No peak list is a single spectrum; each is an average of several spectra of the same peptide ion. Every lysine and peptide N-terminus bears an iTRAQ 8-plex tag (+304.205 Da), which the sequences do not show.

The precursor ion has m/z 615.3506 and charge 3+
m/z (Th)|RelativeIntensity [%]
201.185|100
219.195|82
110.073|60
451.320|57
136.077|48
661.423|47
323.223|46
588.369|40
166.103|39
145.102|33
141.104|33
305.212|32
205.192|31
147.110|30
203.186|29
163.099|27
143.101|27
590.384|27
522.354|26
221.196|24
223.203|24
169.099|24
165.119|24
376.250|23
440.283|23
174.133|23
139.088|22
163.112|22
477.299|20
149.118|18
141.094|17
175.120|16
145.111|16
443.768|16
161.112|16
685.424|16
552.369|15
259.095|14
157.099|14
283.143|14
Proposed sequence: ATIAPANSEYAK
Probability correct: 99%
Alternative assignments: none
PTMs: only the fixed ones; Matched intensity: 25%; Source protein: Metalloprotease LoiP (loiP, P25894); Residues: 60-71
Interpreted peaks: 451.320 = y1, 522.354 = y2, 685.424 = y3, 376.250 = b1, 477.299 = b2, 590.384 = b3, 661.423 = b4, 283.143 = PAN internal, 136.077 = imm Y, 305.212 = whole tag

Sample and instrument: Sample source (organism): Escherichia coli. Method used for fragmentation: HCD.